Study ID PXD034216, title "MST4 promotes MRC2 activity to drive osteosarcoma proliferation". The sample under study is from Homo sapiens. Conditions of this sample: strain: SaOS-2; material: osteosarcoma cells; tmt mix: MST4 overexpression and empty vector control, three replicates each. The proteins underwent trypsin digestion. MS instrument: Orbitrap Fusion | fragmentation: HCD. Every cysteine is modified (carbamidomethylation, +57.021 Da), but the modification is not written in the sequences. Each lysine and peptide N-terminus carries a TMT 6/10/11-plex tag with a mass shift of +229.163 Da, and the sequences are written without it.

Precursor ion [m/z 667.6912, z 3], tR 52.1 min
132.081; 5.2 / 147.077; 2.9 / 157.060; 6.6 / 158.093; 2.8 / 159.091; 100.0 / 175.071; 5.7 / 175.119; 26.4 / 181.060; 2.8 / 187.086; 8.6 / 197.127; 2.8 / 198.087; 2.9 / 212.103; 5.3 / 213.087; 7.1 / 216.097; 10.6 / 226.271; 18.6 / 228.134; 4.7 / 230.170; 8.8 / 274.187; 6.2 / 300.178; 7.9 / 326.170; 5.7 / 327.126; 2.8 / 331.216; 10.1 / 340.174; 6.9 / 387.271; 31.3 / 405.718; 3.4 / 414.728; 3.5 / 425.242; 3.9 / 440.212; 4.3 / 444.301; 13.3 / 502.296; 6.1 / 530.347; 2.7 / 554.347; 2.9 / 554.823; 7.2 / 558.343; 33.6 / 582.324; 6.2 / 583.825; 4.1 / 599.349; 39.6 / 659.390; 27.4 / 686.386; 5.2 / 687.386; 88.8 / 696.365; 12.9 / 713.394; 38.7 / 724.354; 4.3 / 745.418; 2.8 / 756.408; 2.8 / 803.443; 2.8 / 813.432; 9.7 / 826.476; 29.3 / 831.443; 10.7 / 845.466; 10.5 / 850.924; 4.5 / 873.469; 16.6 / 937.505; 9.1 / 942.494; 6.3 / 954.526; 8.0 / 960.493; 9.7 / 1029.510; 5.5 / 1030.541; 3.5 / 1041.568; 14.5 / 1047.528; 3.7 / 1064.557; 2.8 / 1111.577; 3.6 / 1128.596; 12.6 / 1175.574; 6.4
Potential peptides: {"TLNEWSSQINPDLVR": "confident, 99%"}
Mods: only the fixed ones
Share of listed intensity explained: 84%
Protein: Glutamate--cysteine ligase regulatory subunit (GCLM, P48507)
Location: 50-64
Taxon: Homo sapiens
Neutral mass: 2000.052 Da
Fragment matches: y1 at 175.12, y2 at 274.19, y3 at 387.27, y4 at 502.30, y5 at 599.35, y5++ at 300.18, y6 at 713.39, y7 at 826.48, y8 at 954.53, y9 at 1041.57, y10 at 1128.60, b1 at 331.22, b2 at 444.30, b3 at 558.34, b4 at 687.39, b5 at 873.47, b6 at 960.49, b7 at 1047.53, y1-NH3 at 158.09, y5-NH3 at 582.32, y6-NH3 at 696.37, y8-NH3 at 937.51, y10-NH3 at 1111.58, b6-H2O at 942.49, b7-H2O at 1029.51, a3 at 530.35, a4 at 659.39, a5 at 845.47, SS-CO internal at 147.08, SS-H2O internal at 157.06, SS internal at 175.07, SQ-H2O internal at 198.09, NP internal at 212.10, PD internal at 213.09, SQ internal at 216.10, LN internal at 228.13, PDL internal at 326.17, PDLV internal at 425.24, INPD internal at 440.21, immonium W at 159.09, cleaved tag at 230.17